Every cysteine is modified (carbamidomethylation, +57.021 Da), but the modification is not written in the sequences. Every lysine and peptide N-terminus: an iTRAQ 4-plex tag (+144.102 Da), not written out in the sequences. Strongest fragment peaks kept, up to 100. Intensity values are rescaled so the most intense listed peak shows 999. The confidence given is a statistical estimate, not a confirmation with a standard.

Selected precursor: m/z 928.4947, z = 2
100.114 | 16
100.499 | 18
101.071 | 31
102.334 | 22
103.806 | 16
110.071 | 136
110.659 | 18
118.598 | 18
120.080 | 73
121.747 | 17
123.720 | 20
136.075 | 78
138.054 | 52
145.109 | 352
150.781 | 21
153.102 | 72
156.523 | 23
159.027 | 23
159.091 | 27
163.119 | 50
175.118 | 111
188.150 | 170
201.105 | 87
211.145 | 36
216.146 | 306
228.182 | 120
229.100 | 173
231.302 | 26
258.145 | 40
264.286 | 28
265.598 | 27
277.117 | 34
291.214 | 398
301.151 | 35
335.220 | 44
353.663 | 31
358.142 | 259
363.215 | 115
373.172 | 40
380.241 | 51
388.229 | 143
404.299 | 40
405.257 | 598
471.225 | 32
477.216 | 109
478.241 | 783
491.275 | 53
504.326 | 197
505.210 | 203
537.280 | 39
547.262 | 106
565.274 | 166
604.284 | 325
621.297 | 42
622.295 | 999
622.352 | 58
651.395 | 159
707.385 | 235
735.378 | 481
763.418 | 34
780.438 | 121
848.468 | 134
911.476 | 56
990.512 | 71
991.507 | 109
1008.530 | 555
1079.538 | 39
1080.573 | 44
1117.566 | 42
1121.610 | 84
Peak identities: 291.214 y1 | 405.257 y2 | 504.326 y3 | 651.395 y4 | 780.438 y5 | 911.476 y6 | 1008.530 y7 | 1121.610 y8 | 216.146 b1 | 363.215 b2 | 478.241 b3 | 565.274 b4 | 622.295 b5 | 735.378 b6 | 848.468 b7 | 388.229 y2-NH3 | 990.512 y7-H2O | 991.507 y7-NH3 | 547.262 b4-H2O | 604.284 b5-H2O | 188.150 a1 | 335.220 a2 | 537.280 a4 | 707.385 a6 | 201.105 int PM-CO | 211.145 int IP | 229.100 int PM | 258.145 int SGI | 277.117 int EF | 358.142 int PME | 373.172 int DSGI | 471.225 int IPME | 505.210 int PMEF | 120.080 immonium F | 145.109 cleaved tag
Candidate peptides:
1. AFDSGIIPMEFVNK | confident, 99%
Modified residues: only the fixed ones
Calculated monoisotopic mass: 1854.9793 Da
Share of listed intensity explained: 83%
Bonds covered: 13 of 13
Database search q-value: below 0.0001
Protein: ATP-citrate synthase (Acly, Q91V92)
Taxon: Mus musculus

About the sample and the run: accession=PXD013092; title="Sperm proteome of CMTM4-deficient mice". Taxon: Mus musculus. The digest was prepared with trypsin. These spectra were measured on Q Exactive.